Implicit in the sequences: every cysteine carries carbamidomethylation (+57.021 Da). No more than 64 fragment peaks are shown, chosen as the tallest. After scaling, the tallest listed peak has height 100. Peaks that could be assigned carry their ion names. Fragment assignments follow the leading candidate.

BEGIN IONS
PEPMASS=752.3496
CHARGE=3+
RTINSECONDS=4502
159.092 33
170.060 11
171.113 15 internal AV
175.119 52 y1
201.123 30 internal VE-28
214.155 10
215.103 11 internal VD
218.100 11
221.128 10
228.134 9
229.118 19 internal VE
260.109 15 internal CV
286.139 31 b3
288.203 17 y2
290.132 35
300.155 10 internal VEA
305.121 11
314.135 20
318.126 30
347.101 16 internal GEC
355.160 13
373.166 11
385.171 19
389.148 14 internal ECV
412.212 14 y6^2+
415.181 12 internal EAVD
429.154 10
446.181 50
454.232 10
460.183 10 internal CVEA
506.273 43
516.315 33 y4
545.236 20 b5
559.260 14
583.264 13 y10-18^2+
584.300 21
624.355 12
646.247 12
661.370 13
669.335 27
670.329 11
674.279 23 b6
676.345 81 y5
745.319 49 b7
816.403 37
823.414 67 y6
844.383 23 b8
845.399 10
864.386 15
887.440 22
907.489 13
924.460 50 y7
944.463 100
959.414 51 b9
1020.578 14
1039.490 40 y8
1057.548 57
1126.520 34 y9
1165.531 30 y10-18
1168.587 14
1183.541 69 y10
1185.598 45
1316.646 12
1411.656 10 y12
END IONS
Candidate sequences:
1. VGECVEAVDLGSDTFCS(fo)LIR, fairly confident, 85%
Modifications: formylation on S17
Formula: C94H151N25O35S2
Mass error: +1.1 ppm
Matched intensity: 52%
Source protein: Uncharacterized protein (PSYICH_LOCUS2983, A0A9P0CMK9)
Protein positions: 75-94
Measured neutral mass: 2254.027 Da

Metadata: Organism: Psylliodes chrysocephalus. Sample conditions: material: whole body, adult females (pool of 4). Cleavage enzyme: trypsin. How were the spectra acquired? On Q Exactive, using HCD.